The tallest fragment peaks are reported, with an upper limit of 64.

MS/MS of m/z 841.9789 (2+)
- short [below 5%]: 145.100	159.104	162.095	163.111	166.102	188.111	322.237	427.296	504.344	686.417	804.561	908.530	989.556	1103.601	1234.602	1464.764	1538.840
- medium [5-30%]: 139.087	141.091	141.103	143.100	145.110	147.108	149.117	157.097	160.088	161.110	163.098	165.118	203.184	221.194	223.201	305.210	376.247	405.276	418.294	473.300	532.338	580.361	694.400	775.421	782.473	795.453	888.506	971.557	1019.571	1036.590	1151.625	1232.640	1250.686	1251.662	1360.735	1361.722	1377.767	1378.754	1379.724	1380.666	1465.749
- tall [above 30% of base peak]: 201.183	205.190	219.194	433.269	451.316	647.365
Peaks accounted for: 451.316 [y1 +K[iTRAQ8plex]] | 580.361 [y2 +E] | 694.400 [y3 +N] | 795.453 [y4 +T] | 908.530 [y5 +L] | 1036.590 [y6 +Q] | 1151.625 [y7 +D] | 1250.686 [y8 +V] | 433.269 [b1 +[iTRAQ8plex]-Q] | 532.338 [b2 +V] | 647.365 [b3 +D] | 775.421 [b4 +Q] | 888.506 [b5 +L] | 989.556 [b6 +T] | 1103.601 [b7 +N] | 1232.640 [b8 +E] | 1019.571 [y6-NH3] | 405.276 [a1] | 504.344 [a2] | 305.210 [tag ion]
Putative peptide: [iTRAQ8plex]-QVDQLTNEK[iTRAQ8plex]
Estimated confidence: confident
Formula: C58[13C]14H123N19[15N]2O24
Bonds covered: 8 of 8
Protein match: Vimentin like (A0A3Q1F4H9)
Residues: 150-158
Organism: Acanthochromis polyacanthus

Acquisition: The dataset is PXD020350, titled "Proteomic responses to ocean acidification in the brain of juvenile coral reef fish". The sample originates from Acanthochromis polyacanthus. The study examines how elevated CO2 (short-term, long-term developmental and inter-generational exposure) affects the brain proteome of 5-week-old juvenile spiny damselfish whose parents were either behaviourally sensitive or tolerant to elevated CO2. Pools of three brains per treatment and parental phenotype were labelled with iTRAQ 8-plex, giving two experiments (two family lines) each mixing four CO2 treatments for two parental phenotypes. Sample conditions: material: whole brain; time: juvenile, 5 weeks old; extract: protein, tryptic peptides, SCX fractionated; mixed channels: control and elevated CO2 (short-term, long-term, inter-generational) for sensitive and tolerant parental phenotypes. Digest: trypsin. Measured on Q Exactive HF.